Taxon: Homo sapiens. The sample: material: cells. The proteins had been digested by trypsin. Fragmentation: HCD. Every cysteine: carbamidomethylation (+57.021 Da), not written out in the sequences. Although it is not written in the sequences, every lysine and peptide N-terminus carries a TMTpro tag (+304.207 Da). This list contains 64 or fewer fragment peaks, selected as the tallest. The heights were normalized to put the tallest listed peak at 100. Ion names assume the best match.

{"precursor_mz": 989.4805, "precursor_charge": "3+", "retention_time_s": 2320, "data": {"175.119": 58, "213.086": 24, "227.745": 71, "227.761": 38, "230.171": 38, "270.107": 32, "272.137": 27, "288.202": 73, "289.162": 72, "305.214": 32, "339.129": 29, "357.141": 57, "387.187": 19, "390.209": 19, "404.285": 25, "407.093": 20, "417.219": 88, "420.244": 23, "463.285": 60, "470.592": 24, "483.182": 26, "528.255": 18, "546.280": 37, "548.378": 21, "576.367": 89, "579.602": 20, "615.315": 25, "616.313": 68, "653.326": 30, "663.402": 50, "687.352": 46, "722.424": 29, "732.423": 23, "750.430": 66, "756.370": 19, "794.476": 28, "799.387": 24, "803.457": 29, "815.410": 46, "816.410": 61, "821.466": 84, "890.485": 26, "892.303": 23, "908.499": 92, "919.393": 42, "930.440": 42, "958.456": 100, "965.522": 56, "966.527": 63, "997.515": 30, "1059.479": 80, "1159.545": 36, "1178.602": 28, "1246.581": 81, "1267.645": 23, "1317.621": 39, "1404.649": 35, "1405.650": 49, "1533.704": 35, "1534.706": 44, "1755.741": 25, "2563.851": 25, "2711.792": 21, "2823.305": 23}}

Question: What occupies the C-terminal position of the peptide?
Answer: R, arginine.

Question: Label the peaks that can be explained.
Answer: 908.499 [b7]; 576.367 [b3]; 417.219 [y5]; 821.466 [b6]; 1059.479 [y11]; 289.162 [y3]; 616.313 [y7]; 750.430 [b5]; 966.527 [b8 isotope]; 463.285 [b2]; 175.119 [y1]; 357.141 [internal SGPD]; 965.522 [b8]; 663.402 [b4]; 687.352 [y8]; 815.410 [y9]; 930.440 [y10]; 305.214 [whole tag]; 270.107 [internal GPD]; 803.457 [b6-H2O]; 272.137 [y3-NH3]; 890.485 [b7-H2O]; 213.086 [internal PD]; 732.423 [b5-H2O]; 387.187 [internal SGIE]; 528.255 [y6-NH3]

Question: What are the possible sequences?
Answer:
- SALSSASGPDSGIESASVEDQAAQGAGGR (confidence 99%)